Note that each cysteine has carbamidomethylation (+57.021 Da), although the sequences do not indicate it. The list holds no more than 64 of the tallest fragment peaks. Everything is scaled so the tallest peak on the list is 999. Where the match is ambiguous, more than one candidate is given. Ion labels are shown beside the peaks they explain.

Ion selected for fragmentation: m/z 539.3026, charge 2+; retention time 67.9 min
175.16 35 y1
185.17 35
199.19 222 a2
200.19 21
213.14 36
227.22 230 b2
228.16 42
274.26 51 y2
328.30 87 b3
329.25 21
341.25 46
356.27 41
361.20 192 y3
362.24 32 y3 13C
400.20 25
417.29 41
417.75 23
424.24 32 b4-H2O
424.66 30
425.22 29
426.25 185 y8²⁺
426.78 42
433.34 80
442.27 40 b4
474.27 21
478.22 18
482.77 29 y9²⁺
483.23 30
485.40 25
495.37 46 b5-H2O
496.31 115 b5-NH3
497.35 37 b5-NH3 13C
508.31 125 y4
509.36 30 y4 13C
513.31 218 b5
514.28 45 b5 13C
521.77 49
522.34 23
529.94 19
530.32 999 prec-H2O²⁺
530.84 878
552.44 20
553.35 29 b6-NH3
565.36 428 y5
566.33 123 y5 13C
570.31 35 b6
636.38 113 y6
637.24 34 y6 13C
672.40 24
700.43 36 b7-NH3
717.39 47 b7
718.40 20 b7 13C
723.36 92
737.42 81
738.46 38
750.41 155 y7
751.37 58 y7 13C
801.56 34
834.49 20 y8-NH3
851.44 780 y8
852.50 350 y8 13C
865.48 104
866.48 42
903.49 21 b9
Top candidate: LLTNAGFSVR (0.99)
Elemental formula: C48H80N14O14
Calculated mass: 1076.5978 Da
Mass error: -6.7 ppm
Matched intensity: 71%
Cleavages seen: 9 of 9
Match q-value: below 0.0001
Source protein: NAD(P) transhydrogenase, mitochondrial (AB1Y20_001722, A0AB34K939)
Residues: 102-111
Taxon: Prymnesium parvum

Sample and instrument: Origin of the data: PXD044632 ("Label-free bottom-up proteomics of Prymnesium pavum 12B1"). The specimen is from Prymnesium parvum. Conditions of this sample: strain: 12B1; material: lyophilized cell pellet; extract: tryptic peptides (urea/SDS lysate). Proteolysis was carried out with trypsin. MS2 spectra: CID, acquired on Orbitrap Fusion. Expect fragment mass errors of up to 0.5 m/z.